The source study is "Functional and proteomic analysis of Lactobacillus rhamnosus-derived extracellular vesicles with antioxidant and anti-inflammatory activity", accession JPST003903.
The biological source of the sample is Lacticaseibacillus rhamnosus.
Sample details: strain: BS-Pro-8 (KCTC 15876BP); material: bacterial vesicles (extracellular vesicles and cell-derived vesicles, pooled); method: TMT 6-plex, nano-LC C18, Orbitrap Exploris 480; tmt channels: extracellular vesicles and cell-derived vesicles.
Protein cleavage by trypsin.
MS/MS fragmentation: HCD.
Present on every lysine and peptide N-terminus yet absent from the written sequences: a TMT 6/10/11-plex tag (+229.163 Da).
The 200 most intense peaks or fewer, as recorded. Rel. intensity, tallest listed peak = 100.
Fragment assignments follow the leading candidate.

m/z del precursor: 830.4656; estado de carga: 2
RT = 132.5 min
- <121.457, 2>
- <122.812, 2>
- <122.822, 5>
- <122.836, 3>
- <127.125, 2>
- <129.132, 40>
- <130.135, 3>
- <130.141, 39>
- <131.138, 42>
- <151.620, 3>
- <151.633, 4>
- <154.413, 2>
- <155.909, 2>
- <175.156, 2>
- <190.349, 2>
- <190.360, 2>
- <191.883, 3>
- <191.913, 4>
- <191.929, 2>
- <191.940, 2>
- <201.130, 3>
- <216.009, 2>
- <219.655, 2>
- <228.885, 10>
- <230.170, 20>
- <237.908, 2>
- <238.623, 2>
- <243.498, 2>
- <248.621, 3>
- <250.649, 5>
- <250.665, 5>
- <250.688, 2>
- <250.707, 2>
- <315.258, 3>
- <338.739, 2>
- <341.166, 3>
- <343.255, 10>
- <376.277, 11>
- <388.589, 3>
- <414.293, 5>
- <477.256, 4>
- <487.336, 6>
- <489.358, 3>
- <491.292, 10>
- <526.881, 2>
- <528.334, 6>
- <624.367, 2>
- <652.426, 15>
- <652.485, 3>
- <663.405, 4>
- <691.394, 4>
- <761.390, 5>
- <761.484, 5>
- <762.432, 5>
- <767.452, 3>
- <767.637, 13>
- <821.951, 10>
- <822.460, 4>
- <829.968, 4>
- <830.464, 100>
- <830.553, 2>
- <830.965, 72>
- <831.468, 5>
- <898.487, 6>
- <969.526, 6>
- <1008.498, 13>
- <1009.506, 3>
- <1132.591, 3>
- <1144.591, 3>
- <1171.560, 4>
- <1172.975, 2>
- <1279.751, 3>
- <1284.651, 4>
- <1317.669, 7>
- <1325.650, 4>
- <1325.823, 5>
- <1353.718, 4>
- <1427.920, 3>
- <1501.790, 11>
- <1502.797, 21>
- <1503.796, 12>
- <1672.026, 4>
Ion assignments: 376.277 y(1), 489.358 y(2), 652.426 y(3), 767.452 y(4), 898.487 y(5), 969.526 y(6), 1132.591 y(7), 1317.669 y(9), 343.255 b(1), 414.293 b(2), 528.334 b(3), 691.394 b(4), 762.432 b(5), 1008.498 b(7), 1171.560 b(8), 1284.651 b(9), 315.258 a(1), 663.405 a(4), 821.951 precursor-NH3++, 830.464 precursor++, 230.170 tag ion, 127.125 reporter ion, 129.132 reporter ion, 130.135 reporter ion, 130.141 reporter ion, 131.138 reporter ion, 822.460 precursor-NH3++ iso1, 830.965 precursor++ iso1, 831.468 precursor++ iso2, 1009.506 b(7) iso1
Ranked matches:
1) LANYAMDYLK	almost certain, 99%
Modified residues: only the fixed ones
Chemical formula: C71[13C]8H124N14[15N]2O20S
Calculated monoisotopic mass: 1658.9108 Da
Explained intensity: 67%
Bond coverage: 9 of 9
Order not shown by the fragments: none